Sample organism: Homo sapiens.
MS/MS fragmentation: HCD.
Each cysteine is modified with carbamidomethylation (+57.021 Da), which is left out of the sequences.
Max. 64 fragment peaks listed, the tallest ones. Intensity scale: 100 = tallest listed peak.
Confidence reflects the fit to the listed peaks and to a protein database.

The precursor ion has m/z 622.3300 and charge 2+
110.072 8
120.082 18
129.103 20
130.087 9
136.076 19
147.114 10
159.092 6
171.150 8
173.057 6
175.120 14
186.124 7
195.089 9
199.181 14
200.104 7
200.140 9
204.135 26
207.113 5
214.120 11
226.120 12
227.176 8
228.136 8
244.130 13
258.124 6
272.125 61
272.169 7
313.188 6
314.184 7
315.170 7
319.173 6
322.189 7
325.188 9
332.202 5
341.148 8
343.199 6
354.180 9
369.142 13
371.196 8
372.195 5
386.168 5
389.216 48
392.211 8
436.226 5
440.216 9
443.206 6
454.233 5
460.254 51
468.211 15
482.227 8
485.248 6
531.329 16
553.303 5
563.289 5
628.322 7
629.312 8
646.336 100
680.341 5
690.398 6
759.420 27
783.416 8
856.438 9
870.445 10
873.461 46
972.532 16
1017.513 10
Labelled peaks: 129.103 is y_1-H2O, 130.087 is y_1-NH3, 147.114 is y_1, 159.092 is imm W, 173.057 is b_2, 186.124 is y_2-H2O, 200.140 is internal-NI-CO, 204.135 is y_2, 214.120 is internal-VN, 228.136 is internal-NI, 244.130 is a_3, 258.124 is internal-WA, 272.125 is b_3, 313.188 is internal-VVN, 314.184 is y_3-H2O, 315.170 is y_3-NH3, 343.199 is a_4, 371.196 is b_4, 389.216 is y_4, 443.206 is internal-WAGQ, 460.254 is y_5, 468.211 is b_5-NH3, 629.312 is y_6-NH3, 646.336 is y_6, 759.420 is y_7, 856.438 is y_8-NH3, 873.461 is y_8, 972.532 is y_9
Suggested sequence: GDVVNIWAGQGK
Assignment confidence: high, 99%
Alternative assignments: none
Modified residues: none | Calculated monoisotopic mass: 1242.6357 Da | Bond coverage: 9 of 11 | Protein match: WD repeat-containing protein 46 (WDR46, O15213) | Protein's organism: Homo sapiens | Residues the ladder does not order: G1-D2, G9-Q10